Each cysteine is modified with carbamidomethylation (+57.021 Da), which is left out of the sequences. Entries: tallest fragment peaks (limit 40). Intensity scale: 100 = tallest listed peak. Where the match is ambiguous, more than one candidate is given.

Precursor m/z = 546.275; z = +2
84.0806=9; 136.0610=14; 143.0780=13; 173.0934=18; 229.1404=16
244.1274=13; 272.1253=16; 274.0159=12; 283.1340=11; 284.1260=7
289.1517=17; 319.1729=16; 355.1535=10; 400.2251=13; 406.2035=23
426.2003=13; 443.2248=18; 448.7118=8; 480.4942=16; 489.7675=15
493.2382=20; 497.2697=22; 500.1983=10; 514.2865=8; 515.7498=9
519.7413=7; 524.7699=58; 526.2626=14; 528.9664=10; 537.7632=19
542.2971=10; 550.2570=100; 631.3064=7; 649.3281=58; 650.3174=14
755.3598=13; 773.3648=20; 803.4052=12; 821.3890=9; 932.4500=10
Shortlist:
1. AAEK(+43.01)VGSSSGR (confidence 0.90)
Modifications: carbamylation on K4; Formula: C42H74N16O18; Monoisotopic mass: 1090.5367 Da; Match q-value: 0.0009; Observed mass: 1090.535 Da
What each peak is: 550.2570 y(6) | 649.3281 y(7) | 406.2035 y(4) | 493.2382 y(5) | 773.3648 b(8) | 537.7632 parent-NH3(2+) | 443.2248 b(4) | 319.1729 y(3) | 272.1253 b(3) | 755.3598 b(8)-H2O | 244.1274 a(3) | 426.2003 b(4)-NH3 | 803.4052 y(8)-NH3 | 932.4500 y(9)-NH3 | 542.2971 b(5) | 631.3064 y(7)-H2O

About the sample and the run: The sample was taken from Morus alba. Sample details: material: suspension culture cells; extract: total protein, phenol extraction, tryptic digest. The digestion used trypsin. Mass spectrometer: 6550 iFunnel Q-TOF LC/MS. Fragmentation method: CID.